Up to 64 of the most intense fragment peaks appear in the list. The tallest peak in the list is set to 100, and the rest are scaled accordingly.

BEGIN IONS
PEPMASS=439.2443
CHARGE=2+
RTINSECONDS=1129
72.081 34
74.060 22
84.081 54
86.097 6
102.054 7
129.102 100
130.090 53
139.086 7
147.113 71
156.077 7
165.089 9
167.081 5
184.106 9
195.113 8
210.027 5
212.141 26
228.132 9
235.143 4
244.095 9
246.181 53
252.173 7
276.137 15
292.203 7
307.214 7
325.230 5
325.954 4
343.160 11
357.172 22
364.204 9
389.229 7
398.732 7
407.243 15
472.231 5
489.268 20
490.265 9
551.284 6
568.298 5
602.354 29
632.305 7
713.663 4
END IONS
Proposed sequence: M(ox)KLNEVK
Confidence in the match: 0.98
Elemental formula: C37H68N10O12S; Matched intensity: 66%; Bonds covered: 4 of 6; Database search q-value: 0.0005; Source protein: Large ribosomal subunit protein uL29 (rpmC, P0A483); Protein positions: 1-7; Taxon: Streptococcus pneumoniae
Peak identities: [(129.10, "y1-H2O"), (147.11, "y1"), (84.08, "imm K-NH3"), (246.18, "y2"), (72.08, "imm V"), (602.35, "y5"), (212.14, "b2-CH4SO"), (489.27, "y4"), (407.24, "precursor-CH4SO 2+"), (276.14, "b2"), (343.16, "NEV internal"), (102.05, "imm E"), (632.31, "b5"), (389.23, "b3"), (86.10, "imm L/I"), (472.23, "y4-NH3")]

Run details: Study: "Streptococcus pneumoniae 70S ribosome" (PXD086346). This sample is of Streptococcus pneumoniae TIGR4 origin. Experimental condition: strain: TIGR4; material: purified 70S ribosome; extract: in-gel trypsin digest, three gel slices. The digestion used trypsin. These spectra were measured on Q Exactive HF.